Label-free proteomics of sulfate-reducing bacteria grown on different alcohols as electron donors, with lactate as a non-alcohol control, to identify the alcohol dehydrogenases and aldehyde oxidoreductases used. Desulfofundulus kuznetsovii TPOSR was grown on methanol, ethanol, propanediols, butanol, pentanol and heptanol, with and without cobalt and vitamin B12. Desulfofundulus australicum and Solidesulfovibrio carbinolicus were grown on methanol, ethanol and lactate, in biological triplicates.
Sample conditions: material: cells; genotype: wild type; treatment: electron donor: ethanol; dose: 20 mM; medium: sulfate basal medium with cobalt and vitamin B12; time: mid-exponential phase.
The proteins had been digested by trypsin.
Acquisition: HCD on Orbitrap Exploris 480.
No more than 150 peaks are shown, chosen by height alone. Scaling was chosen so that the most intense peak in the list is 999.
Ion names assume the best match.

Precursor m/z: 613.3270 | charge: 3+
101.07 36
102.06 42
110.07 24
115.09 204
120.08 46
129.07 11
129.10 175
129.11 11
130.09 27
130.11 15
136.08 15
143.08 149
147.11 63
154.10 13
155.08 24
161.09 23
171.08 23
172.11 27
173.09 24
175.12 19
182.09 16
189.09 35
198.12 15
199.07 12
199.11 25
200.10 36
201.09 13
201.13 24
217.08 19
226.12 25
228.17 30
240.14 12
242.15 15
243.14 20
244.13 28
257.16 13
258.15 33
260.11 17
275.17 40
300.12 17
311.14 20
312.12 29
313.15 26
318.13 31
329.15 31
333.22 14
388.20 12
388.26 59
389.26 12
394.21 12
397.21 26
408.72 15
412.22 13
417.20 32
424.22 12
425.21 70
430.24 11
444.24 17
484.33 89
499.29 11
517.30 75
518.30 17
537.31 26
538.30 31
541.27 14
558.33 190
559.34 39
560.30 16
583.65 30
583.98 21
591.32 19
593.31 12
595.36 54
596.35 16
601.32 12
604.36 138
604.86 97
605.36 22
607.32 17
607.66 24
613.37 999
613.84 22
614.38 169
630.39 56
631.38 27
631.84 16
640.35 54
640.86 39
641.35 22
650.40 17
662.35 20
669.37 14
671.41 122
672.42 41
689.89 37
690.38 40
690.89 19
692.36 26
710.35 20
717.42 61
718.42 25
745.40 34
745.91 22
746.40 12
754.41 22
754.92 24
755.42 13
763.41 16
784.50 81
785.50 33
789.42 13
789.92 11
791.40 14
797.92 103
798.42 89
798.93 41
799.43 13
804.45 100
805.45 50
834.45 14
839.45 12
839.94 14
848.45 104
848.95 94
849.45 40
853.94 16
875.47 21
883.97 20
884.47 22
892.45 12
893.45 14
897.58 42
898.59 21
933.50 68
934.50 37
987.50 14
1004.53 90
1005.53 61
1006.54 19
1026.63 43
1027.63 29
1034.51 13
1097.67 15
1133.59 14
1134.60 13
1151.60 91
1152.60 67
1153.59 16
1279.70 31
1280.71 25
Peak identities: 147.11 y1, 275.17 y2, 388.26 y3, 517.30 y4, 630.39 y5, 717.42 y6, 804.45 y7, 933.50 y8, 1004.53 y9, 1151.60 y10, 1279.70 y11, 640.35 y11(2+), 689.89 y12(2+), 754.41 y13(2+), 797.92 y14(2+), 848.45 y15(2+), 883.97 y16(2+), 143.08 b2, 244.13 b3, 834.45 b8, 1034.51 b10, 129.10 y1-H2O, 130.09 y1-NH3, 257.16 y2-H2O, 258.15 y2-NH3, 499.29 y4-H2O, 394.21 y7-NH3(2+), 987.50 y9-NH3, 1133.59 y10-H2O, 631.84 y11-NH3(2+), 745.40 y13-H2O(2+), 789.42 y14-NH3(2+), 839.45 y15-H2O(2+), 839.94 y15-NH3(2+), 875.47 y16-NH3(2+), 226.12 b3-H2O, 313.15 b4-H2O, 541.27 b6-H2O, 669.37 b7-H2O, 408.72 b8-H2O(2+), 444.24 b9-H2O(2+), 115.09 a2, 607.32 parent-H2O(3+), 607.66 parent-NH3(3+), 155.08 internal AT-H2O, 161.09 internal TS-CO, 171.08 internal TS-H2O, 173.09 internal AT, 189.09 internal TS, 199.07 internal SE-H2O, 201.09 internal AE, 201.13 internal SL, 217.08 internal SE, 228.17 internal VK, 242.15 internal LQ, 243.14 internal LE, 300.12 internal TSE-H2O, 318.13 internal TSE, 417.20 internal TSEV, 101.07 Q immonium, 102.06 E immonium, 120.08 F immonium, 130.11 y1-H2O 13C, 389.26 y3 13C, 518.30 y4 13C, 640.86 y11(2+) 13C, 718.42 y6 13C, 745.91 y13-H2O(2+) 13C, 754.92 y13(2+) 13C, 755.42 y13(2+) 13C2, 789.92 y14-NH3(2+) 13C, 798.42 y14(2+) 13C, 798.93 y14(2+) 13C2, 799.43 y14(2+) 13C3, 805.45 y7 13C, 848.95 y15(2+) 13C, 849.45 y15(2+) 13C2, 884.47 y16(2+) 13C, 934.50 y8 13C, 1005.53 y9 13C, 1006.54 y9 13C2, 1134.60 y10-H2O 13C, 1152.60 y10 13C, 1280.71 y11 13C
Putative peptide: AATSEVKFAESSLELQK (prob. 99%)
Calculated mass: 1836.9469 Da
Mass error: +6.7 ppm
Matched intensity: 51%
Bond coverage: 16 of 16
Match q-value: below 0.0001
Protein: TolC family protein (C3Y92_01715, A0A4P6HH02)
Protein positions: 470-486
Measured neutral mass: 1836.959 Da
Order not shown by the fragments: none
Another precursor seems to contribute: QAELLLPQSVK [z=2] - 200.10 b2, 329.15 b3, 333.22 y3, 558.33 y5, 671.41 y6, 784.50 y7, 897.58 y8, 1026.63 y9, 1097.67 y10